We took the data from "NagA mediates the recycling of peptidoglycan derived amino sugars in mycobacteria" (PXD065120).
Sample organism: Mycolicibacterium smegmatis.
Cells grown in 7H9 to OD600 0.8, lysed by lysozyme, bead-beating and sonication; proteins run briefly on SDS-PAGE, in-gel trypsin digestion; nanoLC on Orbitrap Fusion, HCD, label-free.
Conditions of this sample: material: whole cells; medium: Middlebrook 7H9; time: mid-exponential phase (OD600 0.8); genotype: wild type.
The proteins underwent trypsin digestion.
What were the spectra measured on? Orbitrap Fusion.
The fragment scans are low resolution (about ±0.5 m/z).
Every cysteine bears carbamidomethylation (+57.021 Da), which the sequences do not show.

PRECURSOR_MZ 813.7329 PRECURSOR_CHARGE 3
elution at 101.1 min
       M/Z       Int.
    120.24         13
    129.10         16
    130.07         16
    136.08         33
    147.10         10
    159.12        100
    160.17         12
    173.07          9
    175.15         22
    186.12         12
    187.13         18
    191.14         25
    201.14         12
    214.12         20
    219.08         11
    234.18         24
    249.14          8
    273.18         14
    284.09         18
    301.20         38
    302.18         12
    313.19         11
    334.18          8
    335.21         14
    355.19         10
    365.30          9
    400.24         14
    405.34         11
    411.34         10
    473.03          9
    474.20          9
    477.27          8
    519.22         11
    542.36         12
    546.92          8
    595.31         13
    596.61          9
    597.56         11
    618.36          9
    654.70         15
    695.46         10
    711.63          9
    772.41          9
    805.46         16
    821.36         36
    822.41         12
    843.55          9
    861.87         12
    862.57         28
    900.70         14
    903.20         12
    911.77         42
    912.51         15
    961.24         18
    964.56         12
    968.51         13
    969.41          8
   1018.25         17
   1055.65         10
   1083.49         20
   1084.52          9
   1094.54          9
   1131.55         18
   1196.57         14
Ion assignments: 120.24 -> immonium F, 129.10 -> y1-H2O, 147.10 -> y1, 159.12 -> immonium W, 191.14 -> a2, 201.14 -> b2-H2O, 219.08 -> b2, 234.18 -> y2, 335.21 -> y3, 405.34 -> b3, 477.27 -> y5, 519.22 -> b4, 618.36 -> b5, 654.70 -> y12^2+, 695.46 -> y7, 861.87 -> y15^2+, 911.77 -> y16^2+, 961.24 -> y17^2+, 1018.25 -> y18^2+, 1094.54 -> b19-H2O^2+
Candidate: AFWNVVNWDDVQNRFAAATSK
Estimated confidence: 99%
Molecular formula: C111H159N31O32
Calculated mass: 2438.1767 Da
Explained intensity: 38%
Bond coverage: 11 of 20
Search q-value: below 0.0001
Protein: Superoxide dismutase [Mn] (sodA, A0R652)
Location: 180-200
Order not shown by the fragments: A1-F2, N7-D9, D10-R14, F15-A16